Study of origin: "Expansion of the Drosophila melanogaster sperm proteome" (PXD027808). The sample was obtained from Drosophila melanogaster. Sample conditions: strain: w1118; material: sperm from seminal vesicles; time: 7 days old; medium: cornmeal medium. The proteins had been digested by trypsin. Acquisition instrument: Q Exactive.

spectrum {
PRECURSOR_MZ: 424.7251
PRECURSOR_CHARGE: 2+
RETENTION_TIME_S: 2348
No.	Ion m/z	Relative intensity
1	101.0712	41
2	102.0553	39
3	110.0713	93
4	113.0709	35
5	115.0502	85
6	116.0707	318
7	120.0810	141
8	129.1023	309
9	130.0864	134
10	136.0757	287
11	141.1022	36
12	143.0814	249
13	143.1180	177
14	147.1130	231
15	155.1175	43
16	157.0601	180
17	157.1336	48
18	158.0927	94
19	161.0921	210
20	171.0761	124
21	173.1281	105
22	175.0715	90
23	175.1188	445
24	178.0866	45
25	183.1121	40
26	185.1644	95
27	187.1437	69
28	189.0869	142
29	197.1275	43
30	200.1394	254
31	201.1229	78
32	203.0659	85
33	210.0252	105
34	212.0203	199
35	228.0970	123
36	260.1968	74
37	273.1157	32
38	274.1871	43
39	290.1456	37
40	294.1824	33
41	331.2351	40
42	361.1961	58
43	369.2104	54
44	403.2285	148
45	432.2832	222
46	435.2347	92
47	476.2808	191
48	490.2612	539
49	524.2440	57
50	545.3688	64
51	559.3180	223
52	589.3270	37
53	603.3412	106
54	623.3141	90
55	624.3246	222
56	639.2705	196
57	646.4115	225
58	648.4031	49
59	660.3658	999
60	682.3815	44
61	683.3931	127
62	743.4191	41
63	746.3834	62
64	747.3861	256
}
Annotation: 175.1188 is y_1 +R; 290.1456 is y_2 +D; 403.2285 is y_3 +L; 490.2612 is y_4 +S; 603.3412 is y_5 +I; 660.3658 is y_6 +G; 189.0869 is b_2 +ST; 158.0927 is y_1-NH3; 273.1157 is y_2-NH3; 171.0761 is b_2-H2O; 228.0970 is b_3-H2O; 161.0921 is a_2
Proposed sequence: STGISLDR
Certainty: 0.99
PTMs: none | Calculated mass: 847.4399 Da | Error: -5.1 ppm | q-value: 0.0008 | Observed mass: 847.436 Da | Residues whose order the peaks leave open: S1-T2